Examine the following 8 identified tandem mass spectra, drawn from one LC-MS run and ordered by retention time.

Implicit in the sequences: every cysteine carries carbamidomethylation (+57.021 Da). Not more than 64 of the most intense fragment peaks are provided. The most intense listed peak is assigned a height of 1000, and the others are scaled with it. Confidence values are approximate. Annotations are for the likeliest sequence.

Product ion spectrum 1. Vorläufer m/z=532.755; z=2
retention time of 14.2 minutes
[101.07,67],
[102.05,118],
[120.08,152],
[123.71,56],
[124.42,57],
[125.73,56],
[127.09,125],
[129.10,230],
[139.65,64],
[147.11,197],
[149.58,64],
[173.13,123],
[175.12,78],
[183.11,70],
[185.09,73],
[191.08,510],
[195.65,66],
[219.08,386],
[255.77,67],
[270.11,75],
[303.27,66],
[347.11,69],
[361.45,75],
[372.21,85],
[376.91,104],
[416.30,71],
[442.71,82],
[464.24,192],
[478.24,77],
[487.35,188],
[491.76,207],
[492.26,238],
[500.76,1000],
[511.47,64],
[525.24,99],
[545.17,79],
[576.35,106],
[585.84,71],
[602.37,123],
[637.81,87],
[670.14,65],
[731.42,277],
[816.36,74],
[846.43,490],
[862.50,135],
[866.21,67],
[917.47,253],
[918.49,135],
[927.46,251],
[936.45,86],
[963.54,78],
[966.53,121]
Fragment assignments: y1 +K = 147.11 | y3 +LR = 416.30 | y5 +DA = 602.37 | y7 +DE = 846.43 | y8 +A = 917.47 | b2 +M[Oxidation]A = 219.08 | y1-H2O = 129.10 | b3-CH4SO = 270.11 | a2 = 191.08 | prec-CH4SO^2 = 500.76 | imm E = 102.05
Suggested sequence: M[Oxidation]ADEDALRK, probability 99%

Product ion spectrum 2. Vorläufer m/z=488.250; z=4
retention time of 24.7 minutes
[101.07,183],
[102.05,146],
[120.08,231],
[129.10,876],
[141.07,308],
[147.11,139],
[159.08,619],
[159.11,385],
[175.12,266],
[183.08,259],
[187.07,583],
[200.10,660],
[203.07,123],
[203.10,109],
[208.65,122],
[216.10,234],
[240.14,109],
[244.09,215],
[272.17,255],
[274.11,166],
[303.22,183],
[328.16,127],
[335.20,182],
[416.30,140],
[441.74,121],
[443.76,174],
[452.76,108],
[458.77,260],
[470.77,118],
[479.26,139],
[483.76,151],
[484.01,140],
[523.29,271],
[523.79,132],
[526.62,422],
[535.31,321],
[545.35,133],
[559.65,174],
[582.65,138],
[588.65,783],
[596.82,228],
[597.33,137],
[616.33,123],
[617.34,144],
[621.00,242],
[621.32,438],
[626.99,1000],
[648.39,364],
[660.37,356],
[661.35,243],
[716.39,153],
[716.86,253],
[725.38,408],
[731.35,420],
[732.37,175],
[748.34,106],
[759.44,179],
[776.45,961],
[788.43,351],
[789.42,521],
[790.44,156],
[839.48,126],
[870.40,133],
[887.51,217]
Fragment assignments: y1 +R = 175.12 | y2 +K = 303.22 | y3 +L = 416.30 | y3^2 = 208.65 | y4 +E = 545.35 | y5 +D = 660.37 | y6 +Q = 788.43 | y7^2 +K = 458.77 | y8^2 +E = 523.29 | y9^2 +F = 596.82 | y10^2 +E = 661.35 | y11^2 +Q = 725.38 | y12^2 +K = 789.42 | y12^3 = 526.62 | y13^3 +V = 559.65 | y14^3 +S = 588.65 | y14^4 = 441.74 | y15^3 +N[Deamidated] = 626.99 | b2 +AN[Deamidated] = 187.07 | b3 +S = 274.11 | y11-NH3^2 = 716.86 | a2 = 159.08 | prec-H2O^4 = 483.76 | prec-NH3^4 = 484.01 | int(N[Deamidated]S) = 203.07 | int(QD-CO) = 216.10 | int(QD) = 244.09 | imm Q = 101.07 | imm E = 102.05 | imm F = 120.08
Suggested sequence: AN[Deamidated]SVKQEFEKQDELKR, probability 90%

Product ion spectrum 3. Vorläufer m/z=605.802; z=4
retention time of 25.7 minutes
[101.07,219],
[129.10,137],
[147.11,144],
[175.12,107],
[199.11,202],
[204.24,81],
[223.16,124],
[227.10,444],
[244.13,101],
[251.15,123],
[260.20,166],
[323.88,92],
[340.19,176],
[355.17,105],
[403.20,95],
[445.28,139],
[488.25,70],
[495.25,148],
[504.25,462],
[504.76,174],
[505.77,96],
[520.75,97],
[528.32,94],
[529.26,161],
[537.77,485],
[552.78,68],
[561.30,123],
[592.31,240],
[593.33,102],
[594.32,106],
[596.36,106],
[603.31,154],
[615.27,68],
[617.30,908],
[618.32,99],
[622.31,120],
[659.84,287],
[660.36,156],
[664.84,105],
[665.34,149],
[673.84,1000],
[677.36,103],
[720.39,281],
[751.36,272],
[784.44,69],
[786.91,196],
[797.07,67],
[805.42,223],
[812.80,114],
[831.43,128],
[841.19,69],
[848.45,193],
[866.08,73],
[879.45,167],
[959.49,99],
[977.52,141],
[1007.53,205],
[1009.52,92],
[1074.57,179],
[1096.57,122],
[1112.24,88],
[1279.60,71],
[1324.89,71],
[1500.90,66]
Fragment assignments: y1 +K = 147.11 | y2 +L = 260.20 | y4 +GQ = 445.28 | y5 +M[Oxidation] = 592.31 | y9^2 = 537.77 | y10^2 +L = 594.32 | b2 +HL = 251.15 | b8^2 = 504.25 | b9^2 +P = 552.78 | b10^2 +E = 617.30 | b11^2 +L = 673.84 | y1-H2O = 129.10 | y5-CH4SO = 528.32 | y9-NH3^2 = 529.26 | b8-H2O^2 = 495.25 | b11-H2O^2 = 664.84 | a2 = 223.16 | int(PEL) = 340.19 | imm Q = 101.07 | b11-H2O^2 iso1 = 665.34
Suggested sequence: HLDQQEKQPELPEQQM[Oxidation]GQLK, probability 90%

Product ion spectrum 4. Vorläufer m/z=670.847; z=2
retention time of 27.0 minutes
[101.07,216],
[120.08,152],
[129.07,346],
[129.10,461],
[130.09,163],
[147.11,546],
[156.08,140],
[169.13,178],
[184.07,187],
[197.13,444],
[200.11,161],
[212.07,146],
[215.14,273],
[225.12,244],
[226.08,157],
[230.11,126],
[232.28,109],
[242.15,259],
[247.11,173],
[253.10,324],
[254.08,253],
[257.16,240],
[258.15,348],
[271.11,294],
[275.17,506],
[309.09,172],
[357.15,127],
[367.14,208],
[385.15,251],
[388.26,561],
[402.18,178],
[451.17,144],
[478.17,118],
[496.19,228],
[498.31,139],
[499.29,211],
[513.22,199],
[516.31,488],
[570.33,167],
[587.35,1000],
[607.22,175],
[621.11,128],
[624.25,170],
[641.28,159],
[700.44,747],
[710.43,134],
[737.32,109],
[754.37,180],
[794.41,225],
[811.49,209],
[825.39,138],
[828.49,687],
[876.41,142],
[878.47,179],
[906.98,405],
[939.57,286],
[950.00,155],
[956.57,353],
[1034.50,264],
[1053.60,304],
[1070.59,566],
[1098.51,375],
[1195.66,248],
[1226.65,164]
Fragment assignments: y1 +K = 147.11 | y2 +Q = 275.17 | y3 +L = 388.26 | y4 +Q = 516.31 | y5 +A = 587.35 | y6 +L = 700.44 | y7 +Q = 828.49 | y8 +Q = 956.57 | y9 +N = 1070.59 | b2 +[Acetyl]-NN = 271.11 | b3 +N = 385.15 | b4 +Q = 513.22 | b7 +QLA = 825.39 | y1-H2O = 129.10 | y1-NH3 = 130.09 | y2-H2O = 257.16 | y2-NH3 = 258.15 | y4-H2O = 498.31 | y4-NH3 = 499.29 | y5-NH3 = 570.33 | b2-H2O = 253.10 | b2-NH3 = 254.08 | b3-H2O = 367.14 | b4-NH3 = 496.19 | b5-NH3 = 624.25 | b6-NH3 = 737.32 | a1 = 129.07 | a3 = 357.15 | int(AQ) = 200.11 | int(QL) = 242.15 | imm Q = 101.07
Suggested sequence: [Acetyl]-NNNQQLAQLQK, probability 99%

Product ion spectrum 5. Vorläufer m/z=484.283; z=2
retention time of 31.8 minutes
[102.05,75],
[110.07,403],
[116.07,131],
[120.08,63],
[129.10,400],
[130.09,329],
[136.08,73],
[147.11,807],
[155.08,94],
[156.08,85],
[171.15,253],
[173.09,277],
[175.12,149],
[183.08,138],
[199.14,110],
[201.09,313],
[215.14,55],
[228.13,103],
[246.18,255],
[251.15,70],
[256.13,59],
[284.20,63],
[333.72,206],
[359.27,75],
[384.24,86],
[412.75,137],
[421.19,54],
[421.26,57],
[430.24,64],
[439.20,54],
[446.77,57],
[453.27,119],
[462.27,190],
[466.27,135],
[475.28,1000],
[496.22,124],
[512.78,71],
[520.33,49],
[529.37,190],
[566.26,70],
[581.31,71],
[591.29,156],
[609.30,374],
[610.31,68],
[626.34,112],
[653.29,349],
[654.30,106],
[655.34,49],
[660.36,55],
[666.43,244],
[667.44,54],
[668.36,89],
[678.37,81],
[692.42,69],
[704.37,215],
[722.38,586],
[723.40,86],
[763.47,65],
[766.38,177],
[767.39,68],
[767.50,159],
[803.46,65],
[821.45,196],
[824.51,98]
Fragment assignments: y1 +K = 147.11 | y2 +V = 246.18 | y3 +L = 359.27 | y5 +GL = 529.37 | y6 +H = 666.43 | y6^2 = 333.72 | y7^2 +T = 384.24 | y8^2 +G = 412.75 | b2 +[Acetyl]-TG = 201.09 | b4 +TH = 439.20 | b5 +G = 496.22 | b6 +L = 609.30 | b7 +L = 722.38 | b8 +V = 821.45 | y1-H2O = 129.10 | y1-NH3 = 130.09 | b2-H2O = 183.08 | b4-H2O = 421.19 | b6-H2O = 591.29 | b7-H2O = 704.37 | a1 = 116.07 | a2 = 173.09 | prec-H2O^2 = 475.28 | int(GLL) = 284.20 | imm H = 110.07
Suggested sequence: [Acetyl]-TGTHGLLVK, probability 99%

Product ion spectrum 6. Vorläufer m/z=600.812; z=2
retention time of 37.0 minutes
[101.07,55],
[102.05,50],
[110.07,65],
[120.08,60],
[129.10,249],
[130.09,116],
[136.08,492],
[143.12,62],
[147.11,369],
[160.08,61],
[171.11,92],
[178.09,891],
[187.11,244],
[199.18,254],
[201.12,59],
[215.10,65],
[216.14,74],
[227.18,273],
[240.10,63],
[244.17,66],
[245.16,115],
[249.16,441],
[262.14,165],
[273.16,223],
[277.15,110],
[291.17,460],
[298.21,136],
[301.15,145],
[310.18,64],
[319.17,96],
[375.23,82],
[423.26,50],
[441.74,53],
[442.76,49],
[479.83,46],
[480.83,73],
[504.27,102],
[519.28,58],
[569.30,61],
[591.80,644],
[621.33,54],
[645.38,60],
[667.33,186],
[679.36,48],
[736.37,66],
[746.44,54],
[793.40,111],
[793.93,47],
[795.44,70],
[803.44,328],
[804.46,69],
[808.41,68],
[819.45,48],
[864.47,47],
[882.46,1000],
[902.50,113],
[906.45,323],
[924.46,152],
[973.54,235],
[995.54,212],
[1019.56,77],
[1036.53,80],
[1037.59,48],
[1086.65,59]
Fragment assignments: y1 +K = 147.11 | y2 +D = 262.14 | y3 +L = 375.23 | y4 +E = 504.27 | y5 +Y = 667.33 | y7 +SK = 882.46 | y7^2 = 441.74 | y8 +I = 995.54 | b2 +[Acetyl]-YI = 319.17 | y1-H2O = 129.10 | y1-NH3 = 130.09 | b2-H2O = 301.15 | a1 = 178.09 | a2 = 291.17 | prec-H2O^2 = 591.80 | int(IS) = 201.12 | int(SK) = 216.14 | imm E = 102.05 | imm Y = 136.08
Suggested sequence: [Acetyl]-YISKYELDK, probability 99%

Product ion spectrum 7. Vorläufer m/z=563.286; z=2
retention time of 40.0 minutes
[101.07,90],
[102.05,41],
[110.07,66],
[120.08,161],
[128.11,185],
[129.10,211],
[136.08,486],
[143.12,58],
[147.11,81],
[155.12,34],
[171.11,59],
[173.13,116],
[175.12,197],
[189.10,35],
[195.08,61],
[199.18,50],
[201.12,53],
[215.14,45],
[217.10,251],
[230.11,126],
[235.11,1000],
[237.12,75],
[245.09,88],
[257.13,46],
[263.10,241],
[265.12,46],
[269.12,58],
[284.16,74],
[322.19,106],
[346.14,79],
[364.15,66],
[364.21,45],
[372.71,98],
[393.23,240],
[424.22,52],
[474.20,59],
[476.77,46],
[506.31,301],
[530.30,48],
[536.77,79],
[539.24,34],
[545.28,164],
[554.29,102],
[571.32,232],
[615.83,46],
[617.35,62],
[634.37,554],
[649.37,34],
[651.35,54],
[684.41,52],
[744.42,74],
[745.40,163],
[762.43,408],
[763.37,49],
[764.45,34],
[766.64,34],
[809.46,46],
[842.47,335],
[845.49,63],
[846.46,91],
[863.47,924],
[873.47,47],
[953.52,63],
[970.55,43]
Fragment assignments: y1 +R = 175.12 | y2 +F = 322.19 | y3 +A = 393.23 | y4 +L = 506.31 | y5 +Q = 634.37 | y6 +Q = 762.43 | y7 +T = 863.47 | b2 +[Acetyl]-GY = 263.10 | b3 +T = 364.15 | y6-NH3 = 745.40 | b2-H2O = 245.09 | b3-H2O = 346.14 | b4-H2O = 474.20 | a2 = 235.11 | int(TQ) = 230.11 | int(YT-CO) = 237.12 | int(QQ) = 257.13 | int(YT) = 265.12 | imm Q = 101.07 | imm F = 120.08 | imm Y = 136.08
Suggested sequence: [Acetyl]-GYTQQLAFR, probability 99%

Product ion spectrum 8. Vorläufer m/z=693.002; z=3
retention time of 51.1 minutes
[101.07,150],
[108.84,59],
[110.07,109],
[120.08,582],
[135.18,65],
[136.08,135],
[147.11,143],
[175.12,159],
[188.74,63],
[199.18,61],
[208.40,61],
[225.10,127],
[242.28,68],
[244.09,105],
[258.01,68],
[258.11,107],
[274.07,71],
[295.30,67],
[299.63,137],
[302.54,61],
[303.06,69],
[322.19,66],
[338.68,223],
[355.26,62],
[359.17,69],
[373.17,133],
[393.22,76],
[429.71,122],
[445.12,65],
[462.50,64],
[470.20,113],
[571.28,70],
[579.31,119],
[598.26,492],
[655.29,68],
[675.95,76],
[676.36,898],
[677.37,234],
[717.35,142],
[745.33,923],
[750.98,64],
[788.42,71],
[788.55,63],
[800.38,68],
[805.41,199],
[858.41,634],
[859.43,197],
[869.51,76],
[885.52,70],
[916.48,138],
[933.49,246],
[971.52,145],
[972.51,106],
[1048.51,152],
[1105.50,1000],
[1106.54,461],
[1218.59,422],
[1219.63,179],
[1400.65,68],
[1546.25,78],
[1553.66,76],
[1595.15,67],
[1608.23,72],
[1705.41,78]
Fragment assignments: y1 +R = 175.12 | y2 +F = 322.19 | y3 +A = 393.22 | y4 +W = 579.31 | y5 +P = 676.36 | y5^2 = 338.68 | y6 +E = 805.41 | y8 +DQ = 1048.51 | y9 +G = 1105.50 | y10 +I = 1218.59 | b2 +SH = 225.10 | b5 +SSA = 470.20 | b6 +Q = 598.26 | b6^2 = 299.63 | b7 +F = 745.33 | b7^2 = 373.17 | b8 +L = 858.41 | b8^2 = 429.71 | b13 = 1400.65 | int(DQ) = 244.09 | int(QE) = 258.11 | imm Q = 101.07 | imm H = 110.07 | imm F = 120.08
Suggested sequence: SHSSAQFLIGDQEPWAFR via the M+1 peak, probability 90%

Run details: The sample was prepared from Homo sapiens. Peptides were generated by digestion with trypsin. Fragment ions were generated by HCD.